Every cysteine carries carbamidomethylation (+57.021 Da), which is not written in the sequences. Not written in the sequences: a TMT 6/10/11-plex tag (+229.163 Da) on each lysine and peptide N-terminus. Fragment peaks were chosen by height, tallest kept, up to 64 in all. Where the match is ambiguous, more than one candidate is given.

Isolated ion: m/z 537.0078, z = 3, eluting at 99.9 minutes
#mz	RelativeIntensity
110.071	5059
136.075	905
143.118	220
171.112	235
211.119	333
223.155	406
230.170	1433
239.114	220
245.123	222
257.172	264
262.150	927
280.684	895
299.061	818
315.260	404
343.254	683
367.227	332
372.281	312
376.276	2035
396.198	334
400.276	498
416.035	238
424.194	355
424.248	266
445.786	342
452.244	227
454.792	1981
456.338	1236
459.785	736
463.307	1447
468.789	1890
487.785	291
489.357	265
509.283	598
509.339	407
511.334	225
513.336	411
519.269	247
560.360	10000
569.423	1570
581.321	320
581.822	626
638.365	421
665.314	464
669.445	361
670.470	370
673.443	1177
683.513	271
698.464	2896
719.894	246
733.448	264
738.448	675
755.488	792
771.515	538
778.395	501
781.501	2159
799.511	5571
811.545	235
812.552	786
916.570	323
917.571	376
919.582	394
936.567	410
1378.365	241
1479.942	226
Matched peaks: y1 +K = 376.276; y2 +S = 463.307; y3 +P = 560.360; y3 2+ = 280.684; y4 +L = 673.443; b1 +L = 343.254; b2 +L = 456.338; b3 +L = 569.423; b4 +E = 698.464; b5 +T = 799.511; b6 +H = 936.567; b6 2+ = 468.789; y2-H2O 2+ = 223.155; b5-H2O = 781.501; b6-H2O 2+ = 459.785; a1 = 315.260; a4 = 670.470; a5 = 771.515; internal TH-CO = 211.119; internal TH = 239.114; imm H = 110.071; tag ion = 230.170
Peptide matches:
- LLLETHLPSK: near certain
Calculated monoisotopic mass: 1608.0016 Da
Precursor mass error: -0.0 ppm
Cleavages seen: 9 of 9
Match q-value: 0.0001
Taxon: Felis catus
Order taken from the database: none

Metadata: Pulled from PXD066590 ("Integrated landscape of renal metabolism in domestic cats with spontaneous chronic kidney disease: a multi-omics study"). This sample is of Felis catus origin. Experimental condition: material: kidney medulla. Proteins were cut into peptides with trypsin. For these measurements the instrument was Orbitrap Fusion Lumos.